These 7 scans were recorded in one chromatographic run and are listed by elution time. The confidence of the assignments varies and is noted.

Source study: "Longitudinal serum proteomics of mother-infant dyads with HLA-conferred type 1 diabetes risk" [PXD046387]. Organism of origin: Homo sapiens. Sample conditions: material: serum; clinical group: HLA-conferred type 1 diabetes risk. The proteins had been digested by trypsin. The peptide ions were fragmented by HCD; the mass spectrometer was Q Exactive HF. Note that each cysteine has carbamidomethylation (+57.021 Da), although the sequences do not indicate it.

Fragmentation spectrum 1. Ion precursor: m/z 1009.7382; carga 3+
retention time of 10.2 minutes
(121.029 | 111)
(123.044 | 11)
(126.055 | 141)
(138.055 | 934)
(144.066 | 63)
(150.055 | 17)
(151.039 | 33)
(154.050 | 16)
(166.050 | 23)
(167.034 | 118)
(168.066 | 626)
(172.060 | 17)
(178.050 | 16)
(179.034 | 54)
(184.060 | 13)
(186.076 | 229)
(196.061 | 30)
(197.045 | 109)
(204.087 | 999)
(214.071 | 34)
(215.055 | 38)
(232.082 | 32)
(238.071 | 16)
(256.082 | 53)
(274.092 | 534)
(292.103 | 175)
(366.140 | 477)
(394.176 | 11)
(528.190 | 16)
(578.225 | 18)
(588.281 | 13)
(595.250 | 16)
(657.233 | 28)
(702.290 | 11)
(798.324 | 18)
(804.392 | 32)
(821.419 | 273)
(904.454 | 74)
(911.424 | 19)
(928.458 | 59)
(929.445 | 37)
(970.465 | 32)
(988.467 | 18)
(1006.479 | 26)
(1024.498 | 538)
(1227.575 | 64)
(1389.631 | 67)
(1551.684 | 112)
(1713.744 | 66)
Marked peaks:
394.176 → y3
595.250 → y5
588.281 → b5
578.225 → y5-NH3
138.055 → HexNAc fragment
144.066 → HexNAc fragment
168.066 → HexNAc-2H2O
186.076 → HexNAc-H2O
204.087 → HexNAc
274.092 → NeuAc-H2O
292.103 → NeuAc
366.140 → HexHexNAc
528.190 → Hex2HexNAc
657.233 → HexHexNAcNeuAc
821.419 → Y0
1024.498 → Y1
1227.575 → Y2
1389.631 → Y3
1551.684 → Y4
1713.744 → Y5
Putative peptide: LISN[Glycan:HexNAc4Hex5NeuAc2]CSK as its M+1 isotope, probability 90%
Share of listed intensity explained: 81%

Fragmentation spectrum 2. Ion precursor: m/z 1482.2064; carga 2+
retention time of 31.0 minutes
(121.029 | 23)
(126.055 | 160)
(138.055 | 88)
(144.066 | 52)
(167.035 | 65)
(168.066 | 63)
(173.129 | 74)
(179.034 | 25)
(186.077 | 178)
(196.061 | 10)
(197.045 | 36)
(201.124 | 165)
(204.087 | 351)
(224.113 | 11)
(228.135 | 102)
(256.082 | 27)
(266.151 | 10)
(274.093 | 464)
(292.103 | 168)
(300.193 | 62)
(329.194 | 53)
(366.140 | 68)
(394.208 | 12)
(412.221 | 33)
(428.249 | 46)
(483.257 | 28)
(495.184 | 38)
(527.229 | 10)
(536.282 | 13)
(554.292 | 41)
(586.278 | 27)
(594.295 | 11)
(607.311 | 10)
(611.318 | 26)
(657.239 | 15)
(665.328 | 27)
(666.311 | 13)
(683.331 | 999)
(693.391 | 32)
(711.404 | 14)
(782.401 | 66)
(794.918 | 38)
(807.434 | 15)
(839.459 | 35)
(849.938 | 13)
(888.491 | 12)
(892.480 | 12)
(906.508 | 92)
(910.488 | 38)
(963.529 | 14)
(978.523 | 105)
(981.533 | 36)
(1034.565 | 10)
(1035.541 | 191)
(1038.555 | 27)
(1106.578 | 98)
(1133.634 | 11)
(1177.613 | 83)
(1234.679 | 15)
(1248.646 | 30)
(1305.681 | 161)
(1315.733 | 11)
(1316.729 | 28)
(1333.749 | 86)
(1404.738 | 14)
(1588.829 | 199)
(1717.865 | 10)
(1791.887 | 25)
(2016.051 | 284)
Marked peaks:
329.194 → y3
586.278 → y5
683.331 → y6
782.401 → y7
978.523 → y9
1035.541 → y10
1106.578 → y11
1177.613 → y12
1248.646 → y13
1305.681 → y14
1404.738 → y15
1588.829 → y17
794.918 → y17 2+
201.124 → b2
300.193 → b3
428.249 → b4
711.404 → b7
839.459 → b9
910.488 → b10
981.533 → b11
1038.555 → b12
1234.679 → b14
1333.749 → b15
666.311 → y6-NH3
849.938 → y18-H2O 2+
693.391 → b7-H2O
892.480 → b10-H2O
963.529 → b11-H2O
1315.733 → b15-H2O
1316.729 → b15-NH3
173.129 → a2
138.055 → HexNAc fragment
144.066 → HexNAc fragment
168.066 → HexNAc-2H2O
186.077 → HexNAc-H2O
204.087 → HexNAc
274.093 → NeuAc-H2O
292.103 → NeuAc
366.140 → HexHexNAc
657.239 → HexHexNAcNeuAc
2016.051 → Y0
228.135 → int(VQ)
412.221 → int(VQPS)
483.257 → int(PSVGAA)
Putative peptide: TVVQPSVGAAAGPVVPPCPGR + O-linked sugar of composition HexNAc1Hex1NeuAc2 (+947.323 Da) (site open), probability 90%

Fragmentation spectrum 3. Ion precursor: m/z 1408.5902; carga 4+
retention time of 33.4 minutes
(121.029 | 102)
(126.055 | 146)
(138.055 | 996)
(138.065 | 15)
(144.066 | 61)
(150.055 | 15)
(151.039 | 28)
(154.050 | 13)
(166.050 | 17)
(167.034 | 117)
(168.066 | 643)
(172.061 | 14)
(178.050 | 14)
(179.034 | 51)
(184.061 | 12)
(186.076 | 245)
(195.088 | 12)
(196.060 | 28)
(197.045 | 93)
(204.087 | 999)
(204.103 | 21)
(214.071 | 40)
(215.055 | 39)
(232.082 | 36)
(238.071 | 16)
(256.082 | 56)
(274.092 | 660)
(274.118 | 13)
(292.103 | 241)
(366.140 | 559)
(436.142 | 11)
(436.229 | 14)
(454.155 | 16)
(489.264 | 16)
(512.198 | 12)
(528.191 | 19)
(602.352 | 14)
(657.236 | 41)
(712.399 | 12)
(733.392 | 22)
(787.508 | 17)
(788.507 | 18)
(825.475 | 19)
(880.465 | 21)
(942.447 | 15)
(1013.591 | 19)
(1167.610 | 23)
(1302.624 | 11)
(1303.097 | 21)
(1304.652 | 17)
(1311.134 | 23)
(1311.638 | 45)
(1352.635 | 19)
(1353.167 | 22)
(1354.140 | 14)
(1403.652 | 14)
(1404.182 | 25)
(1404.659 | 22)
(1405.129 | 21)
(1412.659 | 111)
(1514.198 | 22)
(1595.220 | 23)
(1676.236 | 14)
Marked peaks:
489.264 → y4
602.352 → y5
733.392 → y6
880.465 → y7
1167.610 → y10
1304.652 → y11
195.088 → b2
436.229 → b4
138.055 → HexNAc fragment
144.066 → HexNAc fragment
168.066 → HexNAc-2H2O
186.076 → HexNAc-H2O
204.087 → HexNAc
366.140 → HexHexNAc
512.198 → HexHexNAcFuc
528.191 → Hex2HexNAc
1311.134 → Y0 2+
1412.659 → Y1 2+
1514.198 → Y2 2+
1595.220 → Y3 2+
1311.638 → Y0 2+ M+1
Putative peptide: HGIQYFNNNTQHSSLFMLNEVK with an N-glycan of about 3010 Da, composition not settled, probability 90%

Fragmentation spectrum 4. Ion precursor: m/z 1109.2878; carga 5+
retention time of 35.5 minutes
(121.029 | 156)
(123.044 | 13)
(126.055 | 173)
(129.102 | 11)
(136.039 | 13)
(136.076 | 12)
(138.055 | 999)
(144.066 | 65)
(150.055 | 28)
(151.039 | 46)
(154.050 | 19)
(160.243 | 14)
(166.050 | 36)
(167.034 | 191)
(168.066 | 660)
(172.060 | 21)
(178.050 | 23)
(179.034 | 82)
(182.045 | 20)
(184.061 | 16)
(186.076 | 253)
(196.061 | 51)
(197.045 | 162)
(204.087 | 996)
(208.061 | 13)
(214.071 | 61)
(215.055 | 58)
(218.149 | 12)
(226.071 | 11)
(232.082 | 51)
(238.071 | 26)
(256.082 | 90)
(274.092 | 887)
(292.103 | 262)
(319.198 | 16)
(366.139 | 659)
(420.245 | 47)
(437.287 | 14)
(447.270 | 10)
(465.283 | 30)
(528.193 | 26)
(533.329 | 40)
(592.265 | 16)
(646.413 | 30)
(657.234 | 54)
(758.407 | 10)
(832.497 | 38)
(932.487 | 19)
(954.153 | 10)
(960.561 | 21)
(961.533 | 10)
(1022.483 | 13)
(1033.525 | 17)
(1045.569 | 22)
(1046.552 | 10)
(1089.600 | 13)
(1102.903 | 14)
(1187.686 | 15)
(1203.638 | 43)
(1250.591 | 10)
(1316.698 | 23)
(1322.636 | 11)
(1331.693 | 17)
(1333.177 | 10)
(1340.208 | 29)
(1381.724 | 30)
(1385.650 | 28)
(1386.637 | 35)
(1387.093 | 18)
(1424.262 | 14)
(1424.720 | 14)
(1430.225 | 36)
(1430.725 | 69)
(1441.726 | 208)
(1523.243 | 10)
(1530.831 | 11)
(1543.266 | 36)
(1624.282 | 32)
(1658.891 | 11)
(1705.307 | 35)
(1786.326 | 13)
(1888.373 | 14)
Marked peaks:
218.149 → y2
319.198 → y3
420.245 → y4
533.329 → y5
646.413 → y6
832.497 → y7
960.561 → y8
1089.600 → y9
1203.638 → y10
1316.698 → y11
1530.831 → y13
1658.891 → y15
592.265 → b5
1250.591 → b12
129.102 → y1-H2O
138.055 → HexNAc fragment
144.066 → HexNAc fragment
168.066 → HexNAc-2H2O
186.076 → HexNAc-H2O
204.087 → HexNAc
274.092 → NeuAc-H2O
292.103 → NeuAc
366.139 → HexHexNAc
528.193 → Hex2HexNAc
657.234 → HexHexNAcNeuAc
1340.208 → Y0 2+
1441.726 → Y1 2+
1543.266 → Y2 2+
1624.282 → Y3 2+
1705.307 → Y4 2+
1786.326 → Y5 2+
Putative peptide: MVSHHN[Glycan:HexNAc5Hex6NeuAc3]LTTGATLINEQWLLTTAK as its M+2 isotope, probability 90%
Share of listed intensity explained: 75%

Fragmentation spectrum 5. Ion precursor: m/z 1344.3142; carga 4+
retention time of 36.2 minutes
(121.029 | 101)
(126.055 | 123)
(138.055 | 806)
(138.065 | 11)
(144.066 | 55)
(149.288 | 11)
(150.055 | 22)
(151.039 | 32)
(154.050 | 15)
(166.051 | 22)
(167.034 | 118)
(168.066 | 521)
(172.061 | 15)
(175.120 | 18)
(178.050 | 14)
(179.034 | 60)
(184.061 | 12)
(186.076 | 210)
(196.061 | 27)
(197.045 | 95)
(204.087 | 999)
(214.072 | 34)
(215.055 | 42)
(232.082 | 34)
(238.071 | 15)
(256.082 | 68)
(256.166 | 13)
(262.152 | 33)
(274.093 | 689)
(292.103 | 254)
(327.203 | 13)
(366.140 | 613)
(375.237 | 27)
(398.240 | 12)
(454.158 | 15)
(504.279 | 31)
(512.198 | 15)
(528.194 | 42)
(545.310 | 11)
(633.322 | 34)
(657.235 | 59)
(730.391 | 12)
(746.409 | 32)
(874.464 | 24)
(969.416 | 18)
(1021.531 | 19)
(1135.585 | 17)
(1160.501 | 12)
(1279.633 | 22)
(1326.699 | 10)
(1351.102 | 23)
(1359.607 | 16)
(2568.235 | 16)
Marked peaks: no ion series assigned
Putative peptide: unidentified

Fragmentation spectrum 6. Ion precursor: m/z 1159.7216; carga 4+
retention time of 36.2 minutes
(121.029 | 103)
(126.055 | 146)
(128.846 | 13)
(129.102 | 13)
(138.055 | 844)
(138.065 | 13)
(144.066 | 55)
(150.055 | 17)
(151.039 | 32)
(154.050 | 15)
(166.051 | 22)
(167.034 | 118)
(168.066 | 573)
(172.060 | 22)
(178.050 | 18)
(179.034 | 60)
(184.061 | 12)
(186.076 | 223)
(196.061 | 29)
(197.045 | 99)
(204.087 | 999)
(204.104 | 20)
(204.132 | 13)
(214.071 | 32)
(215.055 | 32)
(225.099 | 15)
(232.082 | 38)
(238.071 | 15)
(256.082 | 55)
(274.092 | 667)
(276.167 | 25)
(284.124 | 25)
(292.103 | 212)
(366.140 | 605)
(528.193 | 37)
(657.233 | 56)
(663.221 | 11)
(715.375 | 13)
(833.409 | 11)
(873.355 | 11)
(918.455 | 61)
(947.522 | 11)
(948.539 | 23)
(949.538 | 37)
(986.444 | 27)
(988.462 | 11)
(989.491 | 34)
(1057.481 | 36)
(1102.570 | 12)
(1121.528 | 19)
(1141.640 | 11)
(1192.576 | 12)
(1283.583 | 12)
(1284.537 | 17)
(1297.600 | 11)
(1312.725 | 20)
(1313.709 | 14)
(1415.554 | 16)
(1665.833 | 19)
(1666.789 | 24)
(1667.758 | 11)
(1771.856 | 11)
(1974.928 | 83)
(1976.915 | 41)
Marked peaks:
276.167 → y2
715.375 → y6
663.221 → b5
873.355 → b7
986.444 → b8
1057.481 → b9
138.055 → HexNAc fragment
144.066 → HexNAc fragment
168.066 → HexNAc-2H2O
186.076 → HexNAc-H2O
204.087 → HexNAc
366.140 → HexHexNAc
528.193 → Hex2HexNAc
1771.856 → Y0
1974.928 → Y1
Putative peptide: VCQDCPLLAPLNDTR carrying about 2864 Da of N-glycan of unsettled composition, probability 90%

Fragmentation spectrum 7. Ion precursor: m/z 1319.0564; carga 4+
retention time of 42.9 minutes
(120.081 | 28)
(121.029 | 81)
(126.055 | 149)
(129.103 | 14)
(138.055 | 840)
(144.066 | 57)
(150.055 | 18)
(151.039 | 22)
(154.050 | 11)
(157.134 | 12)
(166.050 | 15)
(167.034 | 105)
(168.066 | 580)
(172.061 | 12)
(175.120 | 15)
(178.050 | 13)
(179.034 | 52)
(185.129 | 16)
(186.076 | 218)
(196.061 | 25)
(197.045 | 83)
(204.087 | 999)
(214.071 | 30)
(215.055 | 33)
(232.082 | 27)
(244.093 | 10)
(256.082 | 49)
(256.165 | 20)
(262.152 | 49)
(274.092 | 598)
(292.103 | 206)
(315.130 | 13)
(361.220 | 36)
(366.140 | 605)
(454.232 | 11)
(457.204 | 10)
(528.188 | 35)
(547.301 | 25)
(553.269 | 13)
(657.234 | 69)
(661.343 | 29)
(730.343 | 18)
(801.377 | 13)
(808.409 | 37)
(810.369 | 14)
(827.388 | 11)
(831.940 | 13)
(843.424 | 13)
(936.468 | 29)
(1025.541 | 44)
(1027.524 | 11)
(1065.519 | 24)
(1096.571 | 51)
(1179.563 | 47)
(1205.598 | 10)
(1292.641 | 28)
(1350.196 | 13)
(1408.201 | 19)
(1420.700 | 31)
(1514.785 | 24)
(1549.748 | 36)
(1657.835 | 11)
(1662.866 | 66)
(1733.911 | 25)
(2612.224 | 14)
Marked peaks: no ion series assigned
Putative peptide: not identified